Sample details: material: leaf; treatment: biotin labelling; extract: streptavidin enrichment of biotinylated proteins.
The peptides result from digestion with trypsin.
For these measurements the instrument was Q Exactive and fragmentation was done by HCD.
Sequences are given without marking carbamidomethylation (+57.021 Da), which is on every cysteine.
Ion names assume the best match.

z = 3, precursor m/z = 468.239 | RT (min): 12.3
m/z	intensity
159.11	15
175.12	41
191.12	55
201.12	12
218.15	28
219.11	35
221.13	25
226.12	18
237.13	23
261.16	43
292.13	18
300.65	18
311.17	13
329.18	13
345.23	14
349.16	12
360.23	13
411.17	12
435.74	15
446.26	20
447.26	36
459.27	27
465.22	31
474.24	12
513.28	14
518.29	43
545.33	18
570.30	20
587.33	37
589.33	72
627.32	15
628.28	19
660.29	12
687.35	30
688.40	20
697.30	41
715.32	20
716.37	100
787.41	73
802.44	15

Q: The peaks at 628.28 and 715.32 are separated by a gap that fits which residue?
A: Spacing 87.04 -> serine (S), residue mass 87.03.

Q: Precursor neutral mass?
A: It comes to 1401.695 Da, via (m/z − 1.00728) × 3.

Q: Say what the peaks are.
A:
261.16 y2 +NK
360.23 y3 +V
447.26 y4 +S
518.29 y5 +A
589.33 y6 +A
688.40 y7 +V
237.13 b2 +VH
465.22 b4 +NN
628.28 b5 +Y
715.32 b6 +S
697.30 b6-H2O
349.16 b6-H2O^2
329.18 internal SVAA

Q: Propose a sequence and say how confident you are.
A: VHNNYSVAASVNK
Confidence: almost certain